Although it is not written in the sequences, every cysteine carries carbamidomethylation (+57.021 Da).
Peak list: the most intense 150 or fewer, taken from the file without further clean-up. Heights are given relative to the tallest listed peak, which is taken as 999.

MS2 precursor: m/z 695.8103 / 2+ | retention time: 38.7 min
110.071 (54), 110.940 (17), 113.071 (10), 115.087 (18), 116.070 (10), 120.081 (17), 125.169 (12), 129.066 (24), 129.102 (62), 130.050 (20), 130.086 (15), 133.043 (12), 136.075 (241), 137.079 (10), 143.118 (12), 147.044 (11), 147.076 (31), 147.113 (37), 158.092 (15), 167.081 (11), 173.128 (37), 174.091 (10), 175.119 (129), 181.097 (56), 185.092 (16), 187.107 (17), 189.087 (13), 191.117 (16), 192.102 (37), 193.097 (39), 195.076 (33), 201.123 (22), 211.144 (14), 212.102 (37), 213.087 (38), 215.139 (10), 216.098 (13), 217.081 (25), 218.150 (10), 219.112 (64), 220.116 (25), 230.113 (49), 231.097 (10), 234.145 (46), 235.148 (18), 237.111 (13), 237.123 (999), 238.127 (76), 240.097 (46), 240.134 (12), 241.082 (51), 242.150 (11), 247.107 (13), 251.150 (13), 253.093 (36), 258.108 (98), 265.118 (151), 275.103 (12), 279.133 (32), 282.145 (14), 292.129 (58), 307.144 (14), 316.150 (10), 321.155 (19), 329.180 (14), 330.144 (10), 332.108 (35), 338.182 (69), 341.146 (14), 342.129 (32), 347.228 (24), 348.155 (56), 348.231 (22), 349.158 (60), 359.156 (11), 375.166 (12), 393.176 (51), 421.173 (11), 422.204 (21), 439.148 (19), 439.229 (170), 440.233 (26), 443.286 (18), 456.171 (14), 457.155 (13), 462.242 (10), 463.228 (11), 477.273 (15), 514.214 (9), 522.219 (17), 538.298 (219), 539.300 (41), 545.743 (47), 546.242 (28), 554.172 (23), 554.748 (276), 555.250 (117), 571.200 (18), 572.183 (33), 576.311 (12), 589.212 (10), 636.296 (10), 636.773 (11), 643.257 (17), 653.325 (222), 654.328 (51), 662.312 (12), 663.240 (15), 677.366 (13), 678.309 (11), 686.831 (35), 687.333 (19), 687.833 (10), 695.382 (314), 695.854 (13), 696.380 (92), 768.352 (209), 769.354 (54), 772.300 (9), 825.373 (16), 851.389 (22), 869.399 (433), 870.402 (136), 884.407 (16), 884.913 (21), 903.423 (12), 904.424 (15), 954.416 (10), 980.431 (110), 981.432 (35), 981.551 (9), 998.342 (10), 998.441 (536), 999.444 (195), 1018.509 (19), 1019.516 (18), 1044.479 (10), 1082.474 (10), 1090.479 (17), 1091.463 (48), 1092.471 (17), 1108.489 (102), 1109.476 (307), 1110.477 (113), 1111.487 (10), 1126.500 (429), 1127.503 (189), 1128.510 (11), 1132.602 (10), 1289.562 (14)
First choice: TYQETDDVTYR
Estimated confidence: 99%
Modified residues: none; Precursor mass error: +0.9 ppm; Intensity explained: 73%; Bonds covered: 10 of 10; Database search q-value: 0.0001; Species: Bos taurus; Residues the ladder does not order: none
Fragment matches: Y immonium = 136.075, Y immonium M+1 = 137.079, y1-NH3 = 158.092, internal VT-CO = 173.128, y1 = 175.119, internal TD-CO = 189.087, internal VT = 201.123, internal ET-H2O = 213.087, internal TD = 217.081, internal QE-CO = 230.113, internal ET = 231.097, a2 = 237.123, a2 M+1 = 238.127, internal QE-H2O = 240.097, b2-H2O = 247.107, internal QE = 258.108, b2 = 265.118, internal YQ = 292.129, internal DVT = 316.150, y2-NH3 = 321.155, internal TDD = 332.108, y2 = 338.182, internal QET-H2O = 341.146, internal QET = 359.156, b3-H2O = 375.166, b3 = 393.176, internal YQE = 421.173, y3-NH3 = 422.204, y3 = 439.229, y3 M+1 = 440.233, b4 = 522.219, y4 = 538.298, y4 M+1 = 539.300, y9-H2O²⁺ = 554.748, y9-H2O²⁺ M+1 = 555.250, y5-NH3 = 636.296, y10-NH3²⁺ = 636.773, y5 = 653.325, y5 M+1 = 654.328, y6 = 768.352, y6 M+1 = 769.354, y7-H2O = 851.389, y7 = 869.399, y7 M+1 = 870.402, y8-H2O = 980.431, y8-H2O M+1 = 981.432, y8 = 998.441, y8 M+1 = 999.444, y9-H2O = 1108.489, y9-NH3 = 1109.476, y9-NH3 M+1 = 1110.477, y9-NH3 M+2 = 1111.487, y9 = 1126.500, y9 M+1 = 1127.503, y9 M+2 = 1128.510, y10 = 1289.562

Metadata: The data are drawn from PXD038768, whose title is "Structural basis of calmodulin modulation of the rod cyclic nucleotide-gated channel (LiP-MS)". This sample is of Bos taurus origin. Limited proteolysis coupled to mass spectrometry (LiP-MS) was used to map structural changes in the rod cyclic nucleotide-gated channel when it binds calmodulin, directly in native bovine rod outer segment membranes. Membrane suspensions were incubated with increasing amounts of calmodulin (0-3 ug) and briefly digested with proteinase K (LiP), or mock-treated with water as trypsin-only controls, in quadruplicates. Experimental condition: material: rod outer segment membranes. The proteins underwent trypsin digestion. Tandem mass spectra were obtained on Orbitrap Exploris 480 by means of HCD fragmentation.